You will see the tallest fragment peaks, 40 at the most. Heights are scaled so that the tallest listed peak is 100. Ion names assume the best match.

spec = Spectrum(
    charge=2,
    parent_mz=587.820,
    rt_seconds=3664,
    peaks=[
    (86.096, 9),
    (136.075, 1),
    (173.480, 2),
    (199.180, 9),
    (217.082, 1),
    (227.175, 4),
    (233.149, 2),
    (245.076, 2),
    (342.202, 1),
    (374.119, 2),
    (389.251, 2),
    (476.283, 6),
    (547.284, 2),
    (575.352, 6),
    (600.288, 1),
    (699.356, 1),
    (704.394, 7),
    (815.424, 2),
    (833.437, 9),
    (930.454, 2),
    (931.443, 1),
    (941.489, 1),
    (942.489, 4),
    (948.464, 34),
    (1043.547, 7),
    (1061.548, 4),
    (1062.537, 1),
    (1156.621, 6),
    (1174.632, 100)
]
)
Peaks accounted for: 86.096 -> immonium L/I, 199.180 -> a2, 217.082 -> DE-CO internal, 227.175 -> b2, 233.149 -> y2, 245.076 -> DE internal, 342.202 -> b3, 374.119 -> DEE internal, 389.251 -> y3, 476.283 -> y4, 575.352 -> y5, 600.288 -> b5, 699.356 -> b6, 704.394 -> y6, 815.424 -> y7-H2O, 833.437 -> y7, 930.454 -> y8-H2O, 931.443 -> y8-NH3, 942.489 -> b8, 948.464 -> y8, 1043.547 -> b9, 1061.548 -> y9, 1174.632 -> p
Sequence: LLDEEVSRTL, probability 99%
Calculated monoisotopic mass: 1173.6241 Da
Intensity explained: 94%
Bond coverage: 9 of 9
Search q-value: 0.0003
Protein match: 7SK snRNA methylphosphate capping enzyme (MEPCE, Q7L2J0)
Position in protein: 200-209
Species: Homo sapiens
Measured neutral mass: 1173.625 Da
Order not fixed by the main ion series: none

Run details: The sample under study is from Homo sapiens. The study characterises the HLA class I immunopeptidome of an Ewing sarcoma cell line expressing HLA-A*02:01 to find presented epitopes of the tumour-associated antigen LOXHD1. Cells were analysed before and after interferon gamma exposure, and the eluted peptides were fractionated into pools before LC-MS. Conditions of this sample: run type: fraction series; strain: SK-N-MC expressing HLA-A*02:01; material: cells; health: Ewing sarcoma; treatment: untreated; extract: HLA class I peptides (bb7.2 immunoprecipitation); fraction: 10. The peptides went into the measurement without being digested by a protease. Instrument = Orbitrap Fusion.